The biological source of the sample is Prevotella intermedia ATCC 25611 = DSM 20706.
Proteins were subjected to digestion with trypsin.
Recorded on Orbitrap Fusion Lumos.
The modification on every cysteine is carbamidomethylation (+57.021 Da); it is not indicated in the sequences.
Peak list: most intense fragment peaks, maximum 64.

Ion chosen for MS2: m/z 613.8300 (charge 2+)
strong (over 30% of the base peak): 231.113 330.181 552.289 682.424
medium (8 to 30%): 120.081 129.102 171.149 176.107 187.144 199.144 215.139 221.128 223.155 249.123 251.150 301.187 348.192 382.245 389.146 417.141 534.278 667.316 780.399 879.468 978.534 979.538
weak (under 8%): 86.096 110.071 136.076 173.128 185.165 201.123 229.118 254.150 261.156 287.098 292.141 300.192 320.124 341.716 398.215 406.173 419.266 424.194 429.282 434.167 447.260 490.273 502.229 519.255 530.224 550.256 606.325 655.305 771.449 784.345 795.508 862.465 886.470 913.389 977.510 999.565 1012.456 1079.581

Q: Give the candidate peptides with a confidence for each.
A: FTVVIDPGHGGK
How sure: 0.99

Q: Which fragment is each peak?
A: 86.096 immonium L/I; 110.071 immonium H; 120.081 immonium F; 129.102 y1-18; 171.149 int(VV-28); 173.128 int(TV-28); 199.144 int(VV); 201.123 int(TV); 221.128 a2; 229.118 int(ID); 231.113 b2-18; 249.123 b2; 261.156 y3; 292.141 int(PGH); 300.192 int(TVV); 330.181 b3-18; 348.192 b3; 398.215 y4; 419.266 a4; 447.260 b4; 552.289 y6; 667.316 y7; 780.399 y8; 879.468 y9; 978.534 y10; 979.538 y10 M+1; 1079.581 y11
Looks chimeric with: TLVEEYTSER (2+), giving 215.139 b2; 655.305 y5; 784.345 y6; 913.389 y7; 1012.456 y8